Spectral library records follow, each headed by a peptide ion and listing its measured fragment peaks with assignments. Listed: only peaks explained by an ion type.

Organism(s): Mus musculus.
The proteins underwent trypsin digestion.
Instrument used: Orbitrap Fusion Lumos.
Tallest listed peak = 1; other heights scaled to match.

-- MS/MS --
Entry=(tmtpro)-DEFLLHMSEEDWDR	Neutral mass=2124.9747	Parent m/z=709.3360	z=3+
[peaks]
(110.07 : 1.00) immonium H
(120.08 : 0.59) immonium F
(175.12 : 0.34) y1
(305.22 : 0.20) intact tag
(476.23 : 0.26) y3
(549.29 : 0.27) b2
(696.36 : 0.54) b3
(809.44 : 0.50) b4
(922.53 : 0.17) b5
(936.37 : 0.30) y7
(1067.41 : 0.35) y8
(1204.48 : 0.12) y9
Probability: 0.99

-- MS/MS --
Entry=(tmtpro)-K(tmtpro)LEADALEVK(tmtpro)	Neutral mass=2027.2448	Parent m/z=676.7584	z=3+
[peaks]
(305.22 : 0.39) intact tag
(451.32 : 0.93) y1
(490.33 : 0.22) b3++
(550.39 : 0.44) y2
(583.36 : 1.00) b5++
(618.88 : 0.58) b6++
(679.43 : 0.40) y3
(739.95 : 0.34) b8++
(863.55 : 0.32) y5
(1165.71 : 0.28) b5
Probability: 0.99

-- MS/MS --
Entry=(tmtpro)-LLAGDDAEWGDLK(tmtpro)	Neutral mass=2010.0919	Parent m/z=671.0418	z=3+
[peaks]
(102.06 : 0.07) immonium E
(159.09 : 1.00) immonium W
(173.06 : 0.04) int GD
(201.09 : 0.03) int AE
(244.09 : 0.03) int AGD
(288.08 : 0.10) int GDD
(305.21 : 0.13) intact tag
(390.30 : 0.08) a1
(418.30 : 0.29) b1
(451.32 : 0.49) y1
(531.38 : 0.38) b2
(564.41 : 0.26) y2
(602.42 : 0.29) b3
(659.44 : 0.05) b4
(679.43 : 0.12) y3
(736.46 : 0.32) y4
(774.47 : 0.14) b5
(889.50 : 0.35) b6
(922.54 : 0.07) y5
(960.54 : 0.15) b7
(1061.59 : 0.06) a8
(1089.58 : 0.28) b8
Probability: 0.99

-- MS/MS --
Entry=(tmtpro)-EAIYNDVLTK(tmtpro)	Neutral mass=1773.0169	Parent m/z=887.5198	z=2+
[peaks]
(305.22 : 0.36) intact tag
(393.14 : 0.14) int YND
(406.26 : 0.22) a1
(434.26 : 0.72) b1
(451.32 : 0.57) y1
(477.30 : 0.12) a2
(505.30 : 1.00) b2
(552.37 : 0.58) y2
(590.38 : 0.20) a3
(618.38 : 0.76) b3
(665.46 : 0.40) y3
(764.51 : 0.28) y4
(781.44 : 0.34) b4
(879.55 : 0.13) y5
(895.48 : 0.17) b5
(993.58 : 0.14) y6
(1010.52 : 0.94) b6
(1109.57 : 0.33) b7
(1156.63 : 0.26) y7
(1222.64 : 0.20) b8
Probability: 0.99